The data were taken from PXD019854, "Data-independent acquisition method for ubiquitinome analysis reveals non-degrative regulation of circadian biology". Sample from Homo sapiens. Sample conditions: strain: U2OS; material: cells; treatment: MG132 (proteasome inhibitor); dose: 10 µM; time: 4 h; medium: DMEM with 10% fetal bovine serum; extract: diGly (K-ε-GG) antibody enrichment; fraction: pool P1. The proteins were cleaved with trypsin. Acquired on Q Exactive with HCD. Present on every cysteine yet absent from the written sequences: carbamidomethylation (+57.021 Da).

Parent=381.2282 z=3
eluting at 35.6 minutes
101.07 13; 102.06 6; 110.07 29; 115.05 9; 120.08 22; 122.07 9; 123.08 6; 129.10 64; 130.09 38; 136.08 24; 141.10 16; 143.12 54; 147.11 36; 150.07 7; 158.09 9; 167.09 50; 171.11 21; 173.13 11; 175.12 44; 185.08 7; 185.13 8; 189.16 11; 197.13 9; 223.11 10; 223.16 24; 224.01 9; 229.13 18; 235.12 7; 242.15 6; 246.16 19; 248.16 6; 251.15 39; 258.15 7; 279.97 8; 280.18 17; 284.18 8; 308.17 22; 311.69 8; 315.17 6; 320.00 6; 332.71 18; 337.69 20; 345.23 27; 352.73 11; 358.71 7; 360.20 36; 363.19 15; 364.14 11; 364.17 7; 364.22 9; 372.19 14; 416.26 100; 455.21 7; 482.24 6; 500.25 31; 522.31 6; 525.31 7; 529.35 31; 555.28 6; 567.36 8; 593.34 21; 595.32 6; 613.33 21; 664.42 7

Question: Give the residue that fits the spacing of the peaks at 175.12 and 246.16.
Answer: The residue mass of alanine (A) is 71.04, which matches the gap of 71.04.

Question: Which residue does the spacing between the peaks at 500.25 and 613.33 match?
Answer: The gap is 113.08, which matches leucine or isoleucine (L/I), residue mass 113.08.

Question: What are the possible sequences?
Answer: K[GG]EQILAVAR
Estimated confidence: 0.99

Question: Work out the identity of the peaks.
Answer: y4 416.26, y1 175.12, y5 529.35, b3 500.25, y3 345.23, b4 613.33, y2 246.16, y2-NH3 229.13, b2 372.19, immonium Q 101.07, y1-NH3 158.09, b3-H2O 482.24, immonium E 102.06, internal-AVA 242.15, b4-H2O 595.32

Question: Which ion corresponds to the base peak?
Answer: The ion observed at m/z 416.26 is y4. It represents the last 4 residues (AVAR), charge 1+.

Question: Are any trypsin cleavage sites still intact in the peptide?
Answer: Count: 0.

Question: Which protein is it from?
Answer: AP-5 complex subunit sigma-1 (AP5S1, Q9NUS5), residues 51 to 59.